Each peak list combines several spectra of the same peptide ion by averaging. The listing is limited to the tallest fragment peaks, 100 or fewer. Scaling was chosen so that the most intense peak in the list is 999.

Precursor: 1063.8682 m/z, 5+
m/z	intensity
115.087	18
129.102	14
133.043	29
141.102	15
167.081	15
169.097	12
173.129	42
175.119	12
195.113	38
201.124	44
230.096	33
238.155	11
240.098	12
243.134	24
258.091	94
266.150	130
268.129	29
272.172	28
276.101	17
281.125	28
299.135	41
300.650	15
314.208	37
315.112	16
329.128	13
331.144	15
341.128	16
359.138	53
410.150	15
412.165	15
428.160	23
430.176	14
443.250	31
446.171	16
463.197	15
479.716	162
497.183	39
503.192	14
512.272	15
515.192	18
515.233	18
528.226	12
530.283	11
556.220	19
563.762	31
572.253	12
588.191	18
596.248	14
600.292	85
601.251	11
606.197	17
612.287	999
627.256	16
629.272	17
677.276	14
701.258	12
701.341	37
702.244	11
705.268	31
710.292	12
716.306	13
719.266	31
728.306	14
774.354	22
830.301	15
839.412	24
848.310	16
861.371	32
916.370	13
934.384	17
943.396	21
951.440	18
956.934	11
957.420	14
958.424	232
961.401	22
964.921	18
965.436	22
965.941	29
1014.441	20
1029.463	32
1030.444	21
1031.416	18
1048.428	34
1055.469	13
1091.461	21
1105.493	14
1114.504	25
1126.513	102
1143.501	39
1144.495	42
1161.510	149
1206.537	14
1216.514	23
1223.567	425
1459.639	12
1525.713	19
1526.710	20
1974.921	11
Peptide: SLLESEDC(+57.02)NLPSNPC(+57.02)ATTNAC(+57.02)SKPIGPC(+57.02)LSNPC(+57.02)TSC(+57.02)VPPAPC(+57.02)TPC(+57.02)APR
Conf.: 0.90
Modified residues: carbamidomethylation on C8, carbamidomethylation on C15, carbamidomethylation on C21, carbamidomethylation on C28, carbamidomethylation on C33, carbamidomethylation on C36, carbamidomethylation on C42 and carbamidomethylation on C45; Chemical formula: C215H348N64O77S8; Backbone bonds with an ion: 18 of 47; Taxon: Homo sapiens
Marked peaks: y1+ +R at 175.119, y2+ +P at 272.172, y5+ +PC(+57.02)A at 600.292, y5++ at 300.650, y6+ +T at 701.341, y7+ +C(+57.02) at 861.371, y8+ +P at 958.424, y8++ at 479.716, y9+ +A at 1029.463, y9++ at 515.233, y10+ +P at 1126.513, y10++ at 563.762, y11+ +P at 1223.567, y11++ at 612.287, b2+ +SL at 201.124, b3+ +L at 314.208, b4+ +E at 443.250, b5+ +S at 530.283, b7+ +ED at 774.354, b8+ +C(+57.02) at 934.384, b9+ +N at 1048.428, b10+ +L at 1161.510, b13+ +PSN at 1459.639, y11-NH3+ at 1206.537, b5-H2O+ at 512.272, b8-H2O+ at 916.370, b10-H2O+ at 1143.501, a2+ at 173.129, int. PA-CO at 141.102, int. PA at 169.097, int. PP at 195.113, int. PC(+57.02)-CO at 230.096, int. LE at 243.134, int. PC(+57.02) at 258.091, int. PPA at 266.150, int. PSN-H2O at 281.125, int. PSN at 299.135, int. GPC(+57.02) at 315.112, int. PC(+57.02)A at 329.128, int. PC(+57.02)T-H2O at 341.128, int. PC(+57.02)T at 359.138, int. PC(+57.02)AT at 430.176, int. PC(+57.02)TS at 446.171, int. DC(+57.02)NL at 503.192, int. PSNPC(+57.02) at 556.220, int. PC(+57.02)LSN at 572.253, int. PC(+57.02)TSC(+57.02) at 606.197, int. PSNPC(+57.02)A at 627.256, int. PC(+57.02)TSC(+57.02)V at 705.268, Imm-C(cam) at 133.043, b10-H2O+ isotope at 1144.495

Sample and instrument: In terms of species, the sample is from Homo sapiens. Fragmentation mode: HCD.